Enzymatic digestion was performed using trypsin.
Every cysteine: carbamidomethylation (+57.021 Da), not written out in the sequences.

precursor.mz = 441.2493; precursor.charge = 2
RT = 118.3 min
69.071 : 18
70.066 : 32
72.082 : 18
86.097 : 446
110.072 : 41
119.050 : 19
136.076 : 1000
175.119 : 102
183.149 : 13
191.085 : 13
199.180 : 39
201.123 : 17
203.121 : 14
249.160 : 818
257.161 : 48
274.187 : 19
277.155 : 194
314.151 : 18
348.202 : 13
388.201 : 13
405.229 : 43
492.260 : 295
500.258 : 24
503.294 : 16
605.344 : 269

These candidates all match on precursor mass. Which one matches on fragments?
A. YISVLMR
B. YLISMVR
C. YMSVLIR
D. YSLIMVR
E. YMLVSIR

Answer: B, YLISMVR. Matched b and y ions stand at 3 for A, 6 for B, 1 for C, 3 for D and 1 for E.

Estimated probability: 99%
Matched peaks: 72.082 (imm V) | 86.097 (imm L/I) | 136.076 (imm Y) | 175.119 (y1) | 201.123 (internal IS) | 249.160 (a2) | 257.161 (y2-NH3) | 274.187 (y2) | 277.155 (b2) | 388.201 (y3-NH3) | 405.229 (y3) | 492.260 (y4) | 605.344 (y5)